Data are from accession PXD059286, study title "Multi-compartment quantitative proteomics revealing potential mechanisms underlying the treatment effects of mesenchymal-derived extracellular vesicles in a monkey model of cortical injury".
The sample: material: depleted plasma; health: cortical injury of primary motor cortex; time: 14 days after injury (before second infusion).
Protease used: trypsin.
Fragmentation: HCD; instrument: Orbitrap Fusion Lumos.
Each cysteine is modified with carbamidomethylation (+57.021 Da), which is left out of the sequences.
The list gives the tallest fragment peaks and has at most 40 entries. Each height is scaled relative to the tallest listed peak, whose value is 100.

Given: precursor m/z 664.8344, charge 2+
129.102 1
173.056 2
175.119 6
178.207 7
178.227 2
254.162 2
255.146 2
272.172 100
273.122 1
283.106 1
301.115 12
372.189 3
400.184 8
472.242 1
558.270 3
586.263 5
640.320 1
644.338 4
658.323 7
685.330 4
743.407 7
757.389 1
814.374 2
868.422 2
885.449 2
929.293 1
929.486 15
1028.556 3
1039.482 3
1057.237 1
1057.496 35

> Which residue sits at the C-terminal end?
Residue: arginine (R).

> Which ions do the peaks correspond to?
y1 +R 175.119, y2 +P 272.172, y5 +EKD 644.338, y6 +V 743.407, y7 +W 929.486, y8 +V 1028.556, b2 +GD 173.056, b3 +Q 301.115, b4 +V 400.184, b5 +W 586.263, b6 +V 685.330, b7 +E 814.374, b9 +KD 1057.496, y2-H2O 254.162, y2-NH3 255.146, b3-H2O 283.106, b9-H2O 1039.482, a3 273.122, a4 372.189, a5 558.270, internal VEKD 472.242

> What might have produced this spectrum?
GDQVWVEKDPR
Match confidence: 0.99

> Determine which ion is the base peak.
That peak, m/z 272.172, is y2: the last 2 residues (PR), charge 1+.